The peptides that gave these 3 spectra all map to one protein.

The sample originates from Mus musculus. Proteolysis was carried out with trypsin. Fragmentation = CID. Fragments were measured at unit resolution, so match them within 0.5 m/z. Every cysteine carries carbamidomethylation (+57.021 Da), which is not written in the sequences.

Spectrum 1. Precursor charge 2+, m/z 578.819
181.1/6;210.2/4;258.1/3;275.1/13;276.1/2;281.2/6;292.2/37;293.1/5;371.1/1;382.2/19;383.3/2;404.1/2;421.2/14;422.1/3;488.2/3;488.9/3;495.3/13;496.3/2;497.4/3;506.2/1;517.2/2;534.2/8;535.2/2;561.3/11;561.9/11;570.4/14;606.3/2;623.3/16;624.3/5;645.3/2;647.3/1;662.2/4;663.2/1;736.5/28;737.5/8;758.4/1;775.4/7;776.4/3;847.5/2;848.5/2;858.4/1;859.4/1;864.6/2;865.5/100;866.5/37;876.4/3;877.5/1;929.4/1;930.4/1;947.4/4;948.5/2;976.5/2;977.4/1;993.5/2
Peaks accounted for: 210.2: y2; 275.1: b2-NH3; 281.2: y3; 292.2: b2; 382.2: y4; 383.3: y4 iso1; 404.1: b3-NH3; 421.2: b3; 422.1: b3 iso1; 488.2: y9-H2O(2+); 495.3: y5; 496.3: y5 iso1; 497.4: y9(2+); 534.2: b4; 535.2: b4 iso1; 606.3: y6-NH3; 623.3: y6; 624.3: y6 iso1; 645.3: b5-NH3; 662.2: b5; 663.2: b5 iso1; 736.5: y7; 737.5: y7 iso1; 775.4: b6; 776.4: b6 iso1; 865.5: y8; 866.5: y8 iso1; 876.4: b7; 877.5: b7 iso1; 929.4: b8-H2O; 947.4: b8; 948.5: b8 iso1
Sequence: YQELQITAGK[+6.0201] (secure, 99%)

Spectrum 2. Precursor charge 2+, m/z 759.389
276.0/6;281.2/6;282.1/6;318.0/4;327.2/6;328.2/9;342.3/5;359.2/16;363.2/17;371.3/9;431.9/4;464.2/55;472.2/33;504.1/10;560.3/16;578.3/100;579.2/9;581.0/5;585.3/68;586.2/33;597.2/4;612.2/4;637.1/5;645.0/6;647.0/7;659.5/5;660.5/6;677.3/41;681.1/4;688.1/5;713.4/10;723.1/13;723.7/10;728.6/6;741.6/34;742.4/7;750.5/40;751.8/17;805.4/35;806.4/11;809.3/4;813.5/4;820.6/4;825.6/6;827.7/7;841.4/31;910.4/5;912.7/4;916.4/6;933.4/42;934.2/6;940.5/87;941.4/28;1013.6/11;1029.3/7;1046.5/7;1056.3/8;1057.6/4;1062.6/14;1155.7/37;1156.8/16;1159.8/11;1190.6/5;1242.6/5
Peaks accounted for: 359.2: b2; 363.2: y3; 464.2: y4; 472.2: b3; 560.3: y5-H2O; 578.3: y5; 579.2: y5 iso1; 585.3: b4; 586.2: b4 iso1; 645.0: y11(2+); 659.5: y6-H2O; 677.3: y6; 713.4: b5; 750.5: parent-H2O(2+); 805.4: y7; 806.4: y7 iso1; 813.5: a6; 841.4: b6; 916.4: y8-NH3; 933.4: y8; 934.2: y8 iso1; 940.5: b7; 941.4: b7 iso1; 1046.5: y9; 1155.7: b9; 1156.8: b9 iso1; 1159.8: y10; 1242.6: b10
Sequence: [+43.0058]-WELLQQVNTSTR (probable, 90%)

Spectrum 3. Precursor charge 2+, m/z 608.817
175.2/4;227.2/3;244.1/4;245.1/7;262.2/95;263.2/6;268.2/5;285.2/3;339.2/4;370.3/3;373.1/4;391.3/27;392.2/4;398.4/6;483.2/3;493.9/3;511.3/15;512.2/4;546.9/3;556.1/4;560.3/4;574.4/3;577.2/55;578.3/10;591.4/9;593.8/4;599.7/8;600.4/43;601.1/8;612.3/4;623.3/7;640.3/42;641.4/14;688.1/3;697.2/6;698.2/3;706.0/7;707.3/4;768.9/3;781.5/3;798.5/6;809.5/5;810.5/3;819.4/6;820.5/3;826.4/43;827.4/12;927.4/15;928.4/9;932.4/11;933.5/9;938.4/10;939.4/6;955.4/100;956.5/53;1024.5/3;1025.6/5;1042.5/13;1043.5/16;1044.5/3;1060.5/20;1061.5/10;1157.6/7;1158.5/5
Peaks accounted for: 175.2: y1; 244.1: y2-H2O; 245.1: y2-NH3; 262.2: y2; 268.2: b2-NH3; 285.2: b2; 370.3: a3; 373.1: y3-H2O; 391.3: y3; 392.2: y3 iso1; 398.4: b3; 483.2: a4; 511.3: b4; 512.2: b4 iso1; 560.3: y5-NH3; 577.2: y5; 578.3: y5 iso1; 599.7: parent-H2O(2+); 612.3: a5; 623.3: b5-NH3; 640.3: b5; 641.4: b5 iso1; 798.5: a7; 819.4: y7; 820.5: y7 iso1; 826.4: b7; 827.4: b7 iso1; 927.4: a8; 932.4: y8; 938.4: b8-NH3; 939.4: b8-NH3 iso1; 955.4: b8; 956.5: b8 iso1; 1024.5: b9-H2O; 1025.6: b9-NH3; 1042.5: b9; 1043.5: y9-NH3; 1044.5: y9-NH3 iso1; 1060.5: y9; 1061.5: y9 iso1
Sequence: RQLLEGEESR (secure, 99%)

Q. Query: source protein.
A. Keratin, type II cytoskeletal 1b (Krt77, Q6IFZ6).

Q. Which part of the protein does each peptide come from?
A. WELLQQVNTSTR (199-210), YQELQITAGK (364-373), RQLLEGEESR (470-479).

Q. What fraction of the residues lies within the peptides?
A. Out of 572 residues, 32; that is 6%.